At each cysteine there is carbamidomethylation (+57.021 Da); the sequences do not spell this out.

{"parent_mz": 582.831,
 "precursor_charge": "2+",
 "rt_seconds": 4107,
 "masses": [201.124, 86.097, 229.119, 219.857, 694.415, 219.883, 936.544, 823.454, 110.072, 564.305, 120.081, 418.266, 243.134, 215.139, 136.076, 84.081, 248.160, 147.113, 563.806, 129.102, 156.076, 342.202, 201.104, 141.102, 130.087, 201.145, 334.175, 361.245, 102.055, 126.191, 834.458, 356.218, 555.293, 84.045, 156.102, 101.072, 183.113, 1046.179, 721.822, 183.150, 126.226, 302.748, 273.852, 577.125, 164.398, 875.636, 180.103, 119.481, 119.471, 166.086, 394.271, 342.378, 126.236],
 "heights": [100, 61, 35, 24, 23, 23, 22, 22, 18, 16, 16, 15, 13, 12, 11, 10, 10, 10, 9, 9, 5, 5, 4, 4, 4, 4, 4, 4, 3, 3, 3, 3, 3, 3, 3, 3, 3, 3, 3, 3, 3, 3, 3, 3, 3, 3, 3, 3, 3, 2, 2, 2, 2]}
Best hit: DILELYGLTK
Reliability: near certain, 99%
Molecular formula: C54H89N11O17
Calculated mass: 1163.6438 Da
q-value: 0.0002
Source protein: Tetratricopeptide repeat protein 19 homolog, mitochondrial (Ttc19, Q8SYD0)
Species: Drosophila melanogaster
Neutral mass: 1163.647 Da
Fragment ions:
Imm-E-H2O: 84.045
Imm-K-NH3: 84.081
Imm-L/I: 86.097
Imm-E: 102.055
y1-H2O: 129.102
y1-NH3: 130.087
Imm-Y: 136.076
y1: 147.113
a2: 201.124
internal LT: 215.139
b2: 229.119
internal LE: 243.134
y2: 248.160
internal LYG: 334.175
b3: 342.202
internal ILE: 356.218
y3: 361.245
y4: 418.266
y5-NH3: 564.305
y6: 694.415
y7: 823.454
y8: 936.544

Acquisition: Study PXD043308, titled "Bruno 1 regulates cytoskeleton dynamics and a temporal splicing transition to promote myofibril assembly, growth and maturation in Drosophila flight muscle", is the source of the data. Taxon: Drosophila melanogaster. Sample conditions: material: flight muscle. Proteins were digested with trypsin. Acquired on Q Exactive HF with HCD.